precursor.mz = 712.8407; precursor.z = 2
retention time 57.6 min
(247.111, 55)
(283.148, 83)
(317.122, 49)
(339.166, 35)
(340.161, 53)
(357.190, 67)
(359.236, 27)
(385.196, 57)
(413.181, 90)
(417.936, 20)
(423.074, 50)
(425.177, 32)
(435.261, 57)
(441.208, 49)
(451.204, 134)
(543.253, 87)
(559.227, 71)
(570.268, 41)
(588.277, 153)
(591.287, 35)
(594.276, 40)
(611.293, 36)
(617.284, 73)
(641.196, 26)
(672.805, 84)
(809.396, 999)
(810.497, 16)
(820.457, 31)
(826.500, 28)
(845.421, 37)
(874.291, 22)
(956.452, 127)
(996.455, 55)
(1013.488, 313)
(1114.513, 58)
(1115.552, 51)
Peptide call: FYTGFPTYC(cam)IR [0.99]
PTMs: carbamidomethylation on C9
Elemental formula: C68H93N15O17S
Precursor mass error: +5.2 ppm
Matched intensity: 57%
Cleavages seen: 5 of 10
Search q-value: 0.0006
Protein's organism: Chlamydomonas reinhardtii
Neutral mass: 1423.667 Da
Marked peaks: 611.293 (y4), 809.396 (y6), 956.452 (y7), 1013.488 (y8), 1114.513 (y9), 594.276 (y4-NH3), 996.455 (y8-NH3), 451.204 (b4-H2O), 283.148 (a2)

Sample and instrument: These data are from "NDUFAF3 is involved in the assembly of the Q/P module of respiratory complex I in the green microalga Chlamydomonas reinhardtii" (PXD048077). The specimen is from Chlamydomonas reinhardtii. The protease here was trypsin. MS instrument: Q Exactive.